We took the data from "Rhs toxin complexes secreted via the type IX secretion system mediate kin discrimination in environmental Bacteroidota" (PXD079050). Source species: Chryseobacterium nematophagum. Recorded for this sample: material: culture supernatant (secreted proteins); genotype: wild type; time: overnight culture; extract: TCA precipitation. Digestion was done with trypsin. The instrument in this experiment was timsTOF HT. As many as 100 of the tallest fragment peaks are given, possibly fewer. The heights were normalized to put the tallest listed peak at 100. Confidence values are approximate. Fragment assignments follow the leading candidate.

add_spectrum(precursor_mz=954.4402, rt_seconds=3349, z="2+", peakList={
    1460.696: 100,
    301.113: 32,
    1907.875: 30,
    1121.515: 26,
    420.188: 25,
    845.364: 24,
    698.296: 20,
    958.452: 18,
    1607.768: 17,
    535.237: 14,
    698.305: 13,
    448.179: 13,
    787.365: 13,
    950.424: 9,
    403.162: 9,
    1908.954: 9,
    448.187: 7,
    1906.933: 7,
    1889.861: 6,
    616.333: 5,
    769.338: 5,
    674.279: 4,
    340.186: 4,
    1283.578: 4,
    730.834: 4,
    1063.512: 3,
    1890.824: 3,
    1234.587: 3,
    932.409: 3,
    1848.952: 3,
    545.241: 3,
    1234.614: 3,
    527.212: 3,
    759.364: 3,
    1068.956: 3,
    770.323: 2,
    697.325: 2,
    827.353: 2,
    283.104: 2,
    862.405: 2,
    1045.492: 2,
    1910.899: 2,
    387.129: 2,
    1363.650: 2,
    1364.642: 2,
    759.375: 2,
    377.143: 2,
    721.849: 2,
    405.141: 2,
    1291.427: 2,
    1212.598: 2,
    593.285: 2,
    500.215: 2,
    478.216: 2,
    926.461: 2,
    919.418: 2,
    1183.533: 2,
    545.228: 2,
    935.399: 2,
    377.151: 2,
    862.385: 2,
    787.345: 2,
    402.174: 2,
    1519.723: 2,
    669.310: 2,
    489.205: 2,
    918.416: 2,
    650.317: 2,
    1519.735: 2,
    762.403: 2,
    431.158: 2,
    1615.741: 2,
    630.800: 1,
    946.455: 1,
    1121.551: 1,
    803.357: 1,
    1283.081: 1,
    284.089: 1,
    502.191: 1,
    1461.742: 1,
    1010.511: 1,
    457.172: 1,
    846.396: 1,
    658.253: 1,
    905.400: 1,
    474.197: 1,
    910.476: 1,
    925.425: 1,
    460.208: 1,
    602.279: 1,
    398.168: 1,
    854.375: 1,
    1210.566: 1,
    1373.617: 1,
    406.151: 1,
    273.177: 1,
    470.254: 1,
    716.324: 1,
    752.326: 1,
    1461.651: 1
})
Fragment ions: b3-H2O (283.104); b3-NH3 (284.089); b3 (301.113); internal PEI (340.186); internal NDF (377.143); a4 (420.188); b4-NH3 (431.158); b4 (448.179); y4-H2O (460.208); internal NDFP (474.197); y4 (478.216); y5 (535.237); b5 (545.241); internal PEIYL (616.333); b6 (674.279); y6 (698.296); y12-H2O++ (721.849); a7 (759.364); b7-H2O (769.338); b7-NH3 (770.323); b7 (787.365); y7-H2O (827.353); y7 (845.364); b8-H2O (932.409); b8 (950.424); y8 (958.452); b9-H2O (1045.492); b9 (1063.512); y9 (1121.515); b10 (1210.566); y10 (1234.587); y11 (1363.650); y11 iso1 (1364.642); b11 (1373.617); y12 (1460.696); y13 (1607.768); precursor (1907.875)
What it could be:
* ANDFPEIYLFYGESDK [99%]
Mods: none
Monoisotopic mass: 1906.8625 Da
Mass error: +1.7 ppm
Bond coverage: 10 of 15
Neutral mass: 1906.866 Da
Order not shown by the fragments: A1-D3, E13-K16